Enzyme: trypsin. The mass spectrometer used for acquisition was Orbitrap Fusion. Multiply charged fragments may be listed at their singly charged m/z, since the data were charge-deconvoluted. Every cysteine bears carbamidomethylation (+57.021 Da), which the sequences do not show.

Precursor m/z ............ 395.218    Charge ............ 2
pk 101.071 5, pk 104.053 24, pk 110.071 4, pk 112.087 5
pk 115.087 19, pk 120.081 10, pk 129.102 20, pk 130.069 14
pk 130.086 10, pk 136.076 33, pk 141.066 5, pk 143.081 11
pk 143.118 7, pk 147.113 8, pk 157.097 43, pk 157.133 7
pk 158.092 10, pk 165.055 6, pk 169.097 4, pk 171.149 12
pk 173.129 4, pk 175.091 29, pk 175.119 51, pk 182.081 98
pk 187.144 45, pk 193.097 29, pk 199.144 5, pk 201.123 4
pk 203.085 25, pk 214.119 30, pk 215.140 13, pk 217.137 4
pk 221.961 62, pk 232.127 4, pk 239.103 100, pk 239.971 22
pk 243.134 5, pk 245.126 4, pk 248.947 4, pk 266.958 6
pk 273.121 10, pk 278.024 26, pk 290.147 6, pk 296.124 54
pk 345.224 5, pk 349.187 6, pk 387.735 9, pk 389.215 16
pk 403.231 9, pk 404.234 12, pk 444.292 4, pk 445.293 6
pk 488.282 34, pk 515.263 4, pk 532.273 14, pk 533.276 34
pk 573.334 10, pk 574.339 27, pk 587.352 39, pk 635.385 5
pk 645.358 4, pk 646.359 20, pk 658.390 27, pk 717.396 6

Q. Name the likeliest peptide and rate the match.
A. MAVVVDR
Match confidence: almost certain

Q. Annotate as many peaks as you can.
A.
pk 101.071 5 [?], pk 104.053 24 [imm(M)], pk 110.071 4 [?], pk 112.087 5 [imm(R-NH3)]
pk 115.087 19 [?], pk 120.081 10 [?], pk 129.102 20 [?], pk 130.069 14 [?]
pk 130.086 10 [?], pk 136.076 33 [?], pk 141.066 5 [?], pk 143.081 11 [?]
pk 143.118 7 [?], pk 147.113 8 [?], pk 157.097 43 [?], pk 157.133 7 [?]
pk 158.092 10 [y1-NH3+], pk 165.055 6 [?], pk 169.097 4 [?], pk 171.149 12 [?]
pk 173.129 4 [?], pk 175.091 29 [a2+], pk 175.119 51 [y1+], pk 182.081 98 [?]
pk 187.144 45 [?], pk 193.097 29 [?], pk 199.144 5 [?], pk 201.123 4 [?]
pk 203.085 25 [b2+], pk 214.119 30 [?], pk 215.140 13 [?], pk 217.137 4 [?]
pk 221.961 62 [?], pk 232.127 4 [?], pk 239.103 100 [?], pk 239.971 22 [?]
pk 243.134 5 [?], pk 245.126 4 [?], pk 248.947 4 [?], pk 266.958 6 [?]
pk 273.121 10 [y2-NH3+], pk 278.024 26 [?], pk 290.147 6 [y2+], pk 296.124 54 [?]
pk 345.224 5 [?], pk 349.187 6 [?], pk 387.735 9 [?], pk 389.215 16 [y3+]
pk 403.231 9 [?], pk 404.234 12 [?], pk 444.292 4 [?], pk 445.293 6 [?]
pk 488.282 34 [y4+], pk 515.263 4 [?], pk 532.273 14 [?], pk 533.276 34 [?]
pk 573.334 10 [?], pk 574.339 27 [?], pk 587.352 39 [y5+], pk 635.385 5 [?]
pk 645.358 4 [?], pk 646.359 20 [?], pk 658.390 27 [y6+], pk 717.396 6 [?]

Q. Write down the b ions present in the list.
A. b2.